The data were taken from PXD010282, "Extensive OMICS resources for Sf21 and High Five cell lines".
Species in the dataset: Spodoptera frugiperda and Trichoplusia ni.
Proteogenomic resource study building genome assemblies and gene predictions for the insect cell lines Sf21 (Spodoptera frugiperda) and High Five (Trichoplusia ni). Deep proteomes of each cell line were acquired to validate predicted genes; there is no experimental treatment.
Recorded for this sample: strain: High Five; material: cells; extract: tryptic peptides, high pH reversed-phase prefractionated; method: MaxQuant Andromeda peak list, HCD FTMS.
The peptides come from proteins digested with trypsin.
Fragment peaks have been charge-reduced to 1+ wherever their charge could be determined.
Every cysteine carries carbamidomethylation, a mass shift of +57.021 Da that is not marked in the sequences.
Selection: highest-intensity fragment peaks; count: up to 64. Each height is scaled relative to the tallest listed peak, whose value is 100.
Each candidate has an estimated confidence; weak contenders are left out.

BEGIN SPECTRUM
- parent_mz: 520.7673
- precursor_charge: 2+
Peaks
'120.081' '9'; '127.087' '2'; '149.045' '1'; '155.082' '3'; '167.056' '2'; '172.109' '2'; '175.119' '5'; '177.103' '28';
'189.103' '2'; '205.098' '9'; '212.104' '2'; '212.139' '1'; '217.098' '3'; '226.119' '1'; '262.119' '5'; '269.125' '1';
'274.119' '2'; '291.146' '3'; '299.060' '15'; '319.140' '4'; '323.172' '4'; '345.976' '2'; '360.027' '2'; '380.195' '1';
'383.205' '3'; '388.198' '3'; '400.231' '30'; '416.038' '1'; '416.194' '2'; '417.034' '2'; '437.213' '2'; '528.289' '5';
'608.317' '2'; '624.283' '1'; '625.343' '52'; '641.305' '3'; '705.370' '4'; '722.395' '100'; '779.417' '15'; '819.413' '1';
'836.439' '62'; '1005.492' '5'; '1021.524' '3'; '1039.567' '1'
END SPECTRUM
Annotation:
y1 175.119
y3 400.231
y4 528.289
y5 625.343
y6 722.395
y7 779.417
y8 836.439
b2 205.098
b3 262.119
b4 319.140
b5 416.194
b7 641.305
y3-NH3 383.205
y5-NH3 608.317
y6-NH3 705.370
y8-NH3 819.413
b7-NH3 624.283
a2 177.103
a4 291.146
a5 388.198
int GP-CO 127.087
int GP 155.082
int GGP 212.104
int PQ 226.119
int PPQ 323.172
int GPPQ 380.195
imm F 120.081
Best candidate: GFGGPPQPQR, 0.99
Mods: none; Monoisotopic mass: 1039.5199 Da; Precursor error: +0.1 ppm; Share of listed intensity explained: 88%; Cleavages seen: 7 of 9; Measured neutral mass: 1039.520 Da